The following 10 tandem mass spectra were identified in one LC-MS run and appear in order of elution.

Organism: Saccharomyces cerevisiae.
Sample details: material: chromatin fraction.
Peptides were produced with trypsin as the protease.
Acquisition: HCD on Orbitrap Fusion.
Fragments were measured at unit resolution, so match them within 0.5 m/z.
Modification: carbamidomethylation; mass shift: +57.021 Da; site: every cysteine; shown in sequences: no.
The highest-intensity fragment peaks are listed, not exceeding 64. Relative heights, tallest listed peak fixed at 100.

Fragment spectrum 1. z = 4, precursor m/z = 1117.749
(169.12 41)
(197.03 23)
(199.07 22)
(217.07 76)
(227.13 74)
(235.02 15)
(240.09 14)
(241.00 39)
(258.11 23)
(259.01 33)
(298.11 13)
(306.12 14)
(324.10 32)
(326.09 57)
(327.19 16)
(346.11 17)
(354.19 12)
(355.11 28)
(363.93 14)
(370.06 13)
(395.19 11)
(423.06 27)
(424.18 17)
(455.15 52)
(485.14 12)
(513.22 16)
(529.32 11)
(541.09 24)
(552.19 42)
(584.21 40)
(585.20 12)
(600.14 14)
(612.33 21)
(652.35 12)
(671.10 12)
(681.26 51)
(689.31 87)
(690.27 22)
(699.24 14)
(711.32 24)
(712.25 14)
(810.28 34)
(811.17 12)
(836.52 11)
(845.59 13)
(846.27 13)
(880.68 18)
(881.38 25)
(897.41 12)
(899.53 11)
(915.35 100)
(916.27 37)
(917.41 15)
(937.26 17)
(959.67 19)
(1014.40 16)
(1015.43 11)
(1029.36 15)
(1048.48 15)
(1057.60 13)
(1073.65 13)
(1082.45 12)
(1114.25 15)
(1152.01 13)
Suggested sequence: ESNSEAVEAEKKEEEAPQQQQSEQQPEQGEAVPEPVEEES as its M+1 isotope 90%
Chemical formula: C182H284N50O81; Theoretical neutral mass: 4465.9641 Da; Bonds covered: 9 of 39
Ion assignments:
199.07: b2-H2O
217.07: b2
235.02: y2
346.11: y3-H2O
363.93: y3
600.14: b6-H2O
689.31: y6
690.27: y6 isotope
699.24: b7-H2O
845.59: b15^2
846.27: b8
897.41: y8-H2O
915.35: y8
916.27: y8 isotope
1014.40: y9
1015.43: y9 isotope
1029.36: b10-NH3
1057.60: b19^2
1152.01: b31^3

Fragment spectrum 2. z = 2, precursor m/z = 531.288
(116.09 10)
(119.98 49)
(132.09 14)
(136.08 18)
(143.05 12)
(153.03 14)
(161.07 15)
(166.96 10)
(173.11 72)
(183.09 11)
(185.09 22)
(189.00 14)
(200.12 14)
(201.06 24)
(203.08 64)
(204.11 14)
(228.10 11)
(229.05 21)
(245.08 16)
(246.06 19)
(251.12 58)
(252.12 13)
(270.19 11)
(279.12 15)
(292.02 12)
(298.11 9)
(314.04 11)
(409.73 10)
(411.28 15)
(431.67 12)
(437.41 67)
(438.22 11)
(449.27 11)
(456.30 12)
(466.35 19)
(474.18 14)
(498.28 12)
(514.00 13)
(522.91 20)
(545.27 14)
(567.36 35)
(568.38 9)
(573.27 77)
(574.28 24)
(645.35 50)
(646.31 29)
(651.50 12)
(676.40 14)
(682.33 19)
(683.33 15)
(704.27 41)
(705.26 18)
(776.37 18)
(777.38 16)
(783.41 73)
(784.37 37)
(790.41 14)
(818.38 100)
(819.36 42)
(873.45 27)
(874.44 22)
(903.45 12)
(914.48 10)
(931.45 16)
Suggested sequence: FMTDGVLLR(+10) 99%
Chemical formula: C41[13C]6H78N8[15N]4O13S; Theoretical neutral mass: 1060.5615 Da; Bonds covered: 7 of 8
Ion assignments:
185.09: y1
251.12: a2
279.12: b2
298.11: y2
411.28: y3
567.36: y5
568.38: y5 isotope
682.33: y6
783.41: y7
784.37: y7 isotope
914.48: y8

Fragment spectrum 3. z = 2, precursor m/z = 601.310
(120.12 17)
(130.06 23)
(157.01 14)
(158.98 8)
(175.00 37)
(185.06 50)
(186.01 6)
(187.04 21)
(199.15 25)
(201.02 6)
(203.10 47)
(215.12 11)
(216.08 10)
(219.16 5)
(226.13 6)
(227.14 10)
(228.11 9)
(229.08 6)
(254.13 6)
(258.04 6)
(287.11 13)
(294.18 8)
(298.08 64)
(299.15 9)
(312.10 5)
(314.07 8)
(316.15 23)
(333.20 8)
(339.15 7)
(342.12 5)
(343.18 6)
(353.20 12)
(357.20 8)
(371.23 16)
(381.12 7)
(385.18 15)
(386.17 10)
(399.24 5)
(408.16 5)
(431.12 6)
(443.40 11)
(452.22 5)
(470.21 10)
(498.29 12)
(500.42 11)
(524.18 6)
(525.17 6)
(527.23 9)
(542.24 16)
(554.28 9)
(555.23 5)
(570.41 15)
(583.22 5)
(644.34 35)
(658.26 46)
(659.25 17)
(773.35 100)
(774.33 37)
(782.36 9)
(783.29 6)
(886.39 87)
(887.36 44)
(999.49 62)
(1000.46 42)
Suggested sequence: TTLLDCLAER(+10) 99%
Chemical formula: C43[13C]6H86N10[15N]4O18S; Theoretical neutral mass: 1200.6048 Da; Bonds covered: 8 of 9
Ion assignments:
175.00: a2
185.06: y1
203.10: b2
298.08: b3-H2O
314.07: y2
316.15: b3
385.18: y3
498.29: y4
500.42: y8^2
658.26: y5
659.25: y5 isotope
773.35: y6
774.33: y6 isotope
886.39: y7
887.36: y7 isotope
999.49: y8
1000.46: y8 isotope

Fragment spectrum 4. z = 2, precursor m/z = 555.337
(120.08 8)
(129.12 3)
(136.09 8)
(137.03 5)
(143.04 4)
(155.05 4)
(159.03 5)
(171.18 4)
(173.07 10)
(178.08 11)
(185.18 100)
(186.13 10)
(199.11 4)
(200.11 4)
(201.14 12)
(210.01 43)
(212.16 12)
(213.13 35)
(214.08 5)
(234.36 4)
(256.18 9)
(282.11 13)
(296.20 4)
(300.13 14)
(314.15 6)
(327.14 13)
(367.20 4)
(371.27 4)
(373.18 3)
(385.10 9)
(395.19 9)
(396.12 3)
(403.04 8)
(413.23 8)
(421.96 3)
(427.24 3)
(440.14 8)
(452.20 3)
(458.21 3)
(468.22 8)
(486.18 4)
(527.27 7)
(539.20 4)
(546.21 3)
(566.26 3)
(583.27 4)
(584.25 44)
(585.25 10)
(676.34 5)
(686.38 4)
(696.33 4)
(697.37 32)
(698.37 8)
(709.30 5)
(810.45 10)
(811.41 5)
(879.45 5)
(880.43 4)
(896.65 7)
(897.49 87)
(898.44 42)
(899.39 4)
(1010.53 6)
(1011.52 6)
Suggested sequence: VISLLGSIDGK(+8) 99%
Chemical formula: C43[13C]6H88N10[15N]2O16; Theoretical neutral mass: 1108.6583 Da; Bonds covered: 10 of 10
Ion assignments:
155.05: y1
185.18: a2
212.16: y2
213.13: b2
282.11: b3-H2O
300.13: b3
327.14: y3
395.19: b4-H2O
396.12: b4-H2O isotope
413.23: b4
440.14: y4
527.27: y5
566.26: y6-H2O
583.27: b6
584.25: y6
585.25: y6 isotope
697.37: y7
698.37: y7 isotope
810.45: y8
811.41: y8 isotope
879.45: y9-H2O
897.49: y9
1010.53: y10

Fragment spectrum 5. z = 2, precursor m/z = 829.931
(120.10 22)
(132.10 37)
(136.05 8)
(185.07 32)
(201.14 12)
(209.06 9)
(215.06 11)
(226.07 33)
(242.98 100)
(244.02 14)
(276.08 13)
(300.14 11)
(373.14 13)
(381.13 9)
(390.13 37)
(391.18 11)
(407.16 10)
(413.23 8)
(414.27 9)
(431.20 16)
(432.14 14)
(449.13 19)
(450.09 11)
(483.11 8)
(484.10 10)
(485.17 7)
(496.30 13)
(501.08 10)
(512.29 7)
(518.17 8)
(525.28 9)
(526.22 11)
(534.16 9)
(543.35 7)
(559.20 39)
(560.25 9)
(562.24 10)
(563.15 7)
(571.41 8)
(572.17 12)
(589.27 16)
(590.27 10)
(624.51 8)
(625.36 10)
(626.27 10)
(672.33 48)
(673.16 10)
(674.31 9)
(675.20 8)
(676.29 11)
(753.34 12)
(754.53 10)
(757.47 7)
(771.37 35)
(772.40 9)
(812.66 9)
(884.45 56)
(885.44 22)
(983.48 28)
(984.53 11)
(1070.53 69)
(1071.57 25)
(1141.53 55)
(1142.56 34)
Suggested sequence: NQFQASVLVIQMDR(+10) 99%
Chemical formula: C65[13C]6H117N17[15N]4O22S; Theoretical neutral mass: 1657.8485 Da; Bonds covered: 12 of 13
Ion assignments:
120.10: Imm-F
185.07: y1
215.06: a2
226.07: b2-NH3
242.98: b2
300.14: y2
373.14: b3-NH3
390.13: b3
391.18: b3 isotope
431.20: y3
501.08: b4-NH3
518.17: b4
559.20: y4
560.25: y4 isotope
571.41: y10^2
572.17: b5-NH3
589.27: b5
672.33: y5
673.16: y5 isotope
676.29: b6
753.34: y6-H2O
757.47: b7-H2O
771.37: y6
772.40: y6 isotope
884.45: y7
885.44: y7 isotope
983.48: y8
984.53: y8 isotope
1070.53: y9
1071.57: y9 isotope
1141.53: y10
1142.56: y10 isotope

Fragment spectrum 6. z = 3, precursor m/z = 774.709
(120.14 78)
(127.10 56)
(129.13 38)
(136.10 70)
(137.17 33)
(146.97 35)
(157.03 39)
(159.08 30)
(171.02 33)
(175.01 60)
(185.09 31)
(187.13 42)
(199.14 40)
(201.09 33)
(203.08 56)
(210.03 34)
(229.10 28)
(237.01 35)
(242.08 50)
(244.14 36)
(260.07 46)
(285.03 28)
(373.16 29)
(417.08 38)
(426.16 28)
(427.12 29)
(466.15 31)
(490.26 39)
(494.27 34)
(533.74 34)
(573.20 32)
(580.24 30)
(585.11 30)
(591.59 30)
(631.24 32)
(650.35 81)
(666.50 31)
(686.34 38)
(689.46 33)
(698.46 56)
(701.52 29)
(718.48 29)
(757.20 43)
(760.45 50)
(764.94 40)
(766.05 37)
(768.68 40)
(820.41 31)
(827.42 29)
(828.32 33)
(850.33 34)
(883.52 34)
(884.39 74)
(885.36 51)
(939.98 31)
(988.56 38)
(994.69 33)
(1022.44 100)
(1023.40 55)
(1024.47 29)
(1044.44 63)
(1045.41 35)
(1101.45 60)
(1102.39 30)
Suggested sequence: AMIQIHGVGDPTGCGEGFSFLK as its M+1 isotope 99%
Chemical formula: C102H157N27O31S2; Theoretical neutral mass: 2320.0980 Da; Bonds covered: 12 of 21
Ion assignments:
120.14: Imm-F
146.97: y1
159.08: b3^2
175.01: a2
203.08: b2
260.07: y2
426.16: b4-H2O or b8^2
427.12: b4-NH3
494.27: y4
650.35: y12^2
698.46: y6
827.42: y7
850.33: b8
884.39: y8
885.36: y8 isotope
1022.44: b10
1023.40: b10 isotope
1044.44: y9
1045.41: y9 isotope
1101.45: y10
1102.39: y10 isotope

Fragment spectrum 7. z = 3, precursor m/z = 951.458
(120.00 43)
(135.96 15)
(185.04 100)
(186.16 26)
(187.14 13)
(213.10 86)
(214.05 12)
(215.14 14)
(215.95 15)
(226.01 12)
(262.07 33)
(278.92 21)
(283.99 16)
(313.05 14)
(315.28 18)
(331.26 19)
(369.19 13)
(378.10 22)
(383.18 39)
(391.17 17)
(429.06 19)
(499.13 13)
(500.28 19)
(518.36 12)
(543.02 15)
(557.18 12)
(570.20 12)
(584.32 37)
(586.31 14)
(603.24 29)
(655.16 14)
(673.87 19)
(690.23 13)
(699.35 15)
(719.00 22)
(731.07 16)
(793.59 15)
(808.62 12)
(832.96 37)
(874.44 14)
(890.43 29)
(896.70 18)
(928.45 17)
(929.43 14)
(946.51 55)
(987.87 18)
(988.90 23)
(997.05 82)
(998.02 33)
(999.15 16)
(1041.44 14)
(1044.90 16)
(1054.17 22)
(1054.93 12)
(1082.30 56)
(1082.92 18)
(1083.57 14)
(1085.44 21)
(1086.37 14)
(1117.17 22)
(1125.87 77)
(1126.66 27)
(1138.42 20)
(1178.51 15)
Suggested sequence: LVFNESGITLDNIEEHLNDDSNPTR(+10) 99%
Chemical formula: C114[13C]6H188N30[15N]4O46; Theoretical neutral mass: 2851.3500 Da; Bonds covered: 13 of 24
Ion assignments:
120.00: Imm-F
185.04: y1
213.10: b2
383.18: y3
584.32: y5
603.24: b5
690.23: b6
699.35: y6
719.00: y12^2
928.45: y8
946.51: y16^2
997.05: y17^2
1041.44: y9
1082.30: y19^2
1125.87: y20^2
1178.51: y10

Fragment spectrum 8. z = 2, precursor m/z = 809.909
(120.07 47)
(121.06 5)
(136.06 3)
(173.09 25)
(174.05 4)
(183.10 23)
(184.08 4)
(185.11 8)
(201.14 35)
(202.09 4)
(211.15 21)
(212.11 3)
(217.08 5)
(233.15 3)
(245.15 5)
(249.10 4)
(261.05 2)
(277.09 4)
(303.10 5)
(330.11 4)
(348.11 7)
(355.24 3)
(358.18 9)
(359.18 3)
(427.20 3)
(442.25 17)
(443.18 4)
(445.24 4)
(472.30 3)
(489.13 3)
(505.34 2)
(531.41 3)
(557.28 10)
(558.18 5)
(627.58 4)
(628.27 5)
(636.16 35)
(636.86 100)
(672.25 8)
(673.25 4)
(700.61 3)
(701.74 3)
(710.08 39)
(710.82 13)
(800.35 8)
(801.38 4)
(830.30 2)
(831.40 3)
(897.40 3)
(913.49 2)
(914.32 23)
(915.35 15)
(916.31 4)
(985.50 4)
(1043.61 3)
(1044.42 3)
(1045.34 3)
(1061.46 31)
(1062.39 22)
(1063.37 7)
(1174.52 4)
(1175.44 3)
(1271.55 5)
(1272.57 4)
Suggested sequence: SLFPLFNQDDSGLR(+10) 99%
Chemical formula: C66[13C]6H109N15[15N]4O23; Theoretical neutral mass: 1617.8026 Da; Bonds covered: 11 of 13
Ion assignments:
120.07: Imm-F
173.09: a2
183.10: b2-H2O
185.11: y1
201.14: b2
330.11: b3-H2O
348.11: b3
355.24: y3
427.20: b4-H2O
442.25: y4
443.18: y4 isotope
445.24: b4
557.28: y5
636.16: y11^2
672.25: y6
673.25: y6 isotope
710.08: y12^2
800.35: y7
897.40: y8-NH3
914.32: y8
915.35: y8 isotope
1061.46: y9
1174.52: y10
1175.44: y10 isotope
1271.55: y11
1272.57: y11 isotope

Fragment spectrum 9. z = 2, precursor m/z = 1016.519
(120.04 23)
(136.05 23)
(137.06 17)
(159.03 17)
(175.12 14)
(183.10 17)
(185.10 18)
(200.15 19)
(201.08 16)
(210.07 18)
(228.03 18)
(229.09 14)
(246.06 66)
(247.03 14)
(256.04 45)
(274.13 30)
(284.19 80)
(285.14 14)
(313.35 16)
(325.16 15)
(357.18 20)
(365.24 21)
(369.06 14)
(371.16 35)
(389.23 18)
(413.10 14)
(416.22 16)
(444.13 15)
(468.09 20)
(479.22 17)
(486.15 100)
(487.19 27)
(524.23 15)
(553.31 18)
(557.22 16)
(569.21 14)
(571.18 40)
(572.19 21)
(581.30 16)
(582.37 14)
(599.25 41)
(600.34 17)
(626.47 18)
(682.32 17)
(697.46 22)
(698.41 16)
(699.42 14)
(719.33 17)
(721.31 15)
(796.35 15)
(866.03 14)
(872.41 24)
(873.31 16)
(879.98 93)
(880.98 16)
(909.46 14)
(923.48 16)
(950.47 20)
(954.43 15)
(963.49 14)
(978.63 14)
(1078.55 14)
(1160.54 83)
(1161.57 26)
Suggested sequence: CLPWSDIPINDEINPIK(+8) 99%
Chemical formula: C85[13C]6H142N20[15N]2O28S; Theoretical neutral mass: 2031.0227 Da; Bonds covered: 8 of 16
Ion assignments:
159.03: Imm-W
246.06: a2
256.04: b2-H2O
274.13: b2
365.24: y3
371.16: b3
479.22: y4
557.22: b4
721.31: y6
872.41: b7
873.31: b7 isotope
879.98: y15^2
950.47: y8
1160.54: y10
1161.57: y10 isotope

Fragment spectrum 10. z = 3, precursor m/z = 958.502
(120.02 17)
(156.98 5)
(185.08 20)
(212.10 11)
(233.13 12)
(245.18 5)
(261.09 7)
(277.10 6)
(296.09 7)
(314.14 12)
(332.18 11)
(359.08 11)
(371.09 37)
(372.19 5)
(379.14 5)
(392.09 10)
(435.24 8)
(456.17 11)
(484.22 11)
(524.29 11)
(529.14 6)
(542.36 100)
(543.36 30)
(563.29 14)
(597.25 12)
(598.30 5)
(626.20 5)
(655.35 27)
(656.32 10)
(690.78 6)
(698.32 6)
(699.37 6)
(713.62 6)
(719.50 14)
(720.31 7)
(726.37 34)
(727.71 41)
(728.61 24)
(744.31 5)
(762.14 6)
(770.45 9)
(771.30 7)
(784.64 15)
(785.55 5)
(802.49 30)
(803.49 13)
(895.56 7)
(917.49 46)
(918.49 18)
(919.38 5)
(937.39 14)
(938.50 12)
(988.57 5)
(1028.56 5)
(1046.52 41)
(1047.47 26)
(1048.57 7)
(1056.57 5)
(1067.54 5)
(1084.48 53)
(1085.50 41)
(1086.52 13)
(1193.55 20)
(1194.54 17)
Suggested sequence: LALHQYPNFPSEGILFEDFLPIFR(+10) 99%
Chemical formula: C133[13C]6H199N27[15N]4O35; Theoretical neutral mass: 2872.4828 Da; Bonds covered: 15 of 23
Ion assignments:
120.02: Imm-F
185.08: y1 or b2
314.14: y2-H2O
332.18: y2
435.24: b4
524.29: y4-H2O
542.36: y4
543.36: y4 isotope
563.29: b5
597.25: y9^2
655.35: y5
656.32: y5 isotope
698.32: a6
699.37: b12^2
726.37: b6
727.71: b13^2
784.64: b14^2
802.49: y6
895.56: y15^2
917.49: y7
918.49: y7 isotope
937.39: b8
1028.56: y8-H2O
1046.52: y8
1047.47: y8 isotope
1056.57: a9
1067.54: b9-NH3
1084.48: b9
1085.50: b9 isotope
1193.55: y9
1194.54: y9 isotope